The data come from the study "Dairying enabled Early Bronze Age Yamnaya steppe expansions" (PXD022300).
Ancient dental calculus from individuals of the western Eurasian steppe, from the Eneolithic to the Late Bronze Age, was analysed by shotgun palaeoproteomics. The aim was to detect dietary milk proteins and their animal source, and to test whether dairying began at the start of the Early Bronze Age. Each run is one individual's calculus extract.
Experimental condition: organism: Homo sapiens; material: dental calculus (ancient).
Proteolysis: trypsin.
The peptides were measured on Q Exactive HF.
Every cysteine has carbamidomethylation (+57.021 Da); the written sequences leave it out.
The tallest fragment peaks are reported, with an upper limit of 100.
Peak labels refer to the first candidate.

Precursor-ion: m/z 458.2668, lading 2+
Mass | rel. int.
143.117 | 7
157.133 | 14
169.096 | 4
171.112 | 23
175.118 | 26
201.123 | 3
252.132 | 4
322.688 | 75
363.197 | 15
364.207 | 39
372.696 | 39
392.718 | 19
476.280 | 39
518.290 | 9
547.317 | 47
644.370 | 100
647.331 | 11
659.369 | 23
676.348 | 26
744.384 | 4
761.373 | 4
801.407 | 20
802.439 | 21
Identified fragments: a2 143.117, internal-PA 169.096, b2 171.112, y1 175.118, y6++ 322.688, y3 363.197, y7-H2O++ 364.207, y8-H2O++ 392.718, y4 476.280, y5 547.317, y6 644.370, y8 802.439
Rank 1: LGTPALTSR 95%
Elemental formula: C39H70N12O13 | Intensity explained: 73% | Cleavages seen: 7 of 8 | Measured neutral mass: 914.519 Da | Order not fixed by the main ion series: T7-S8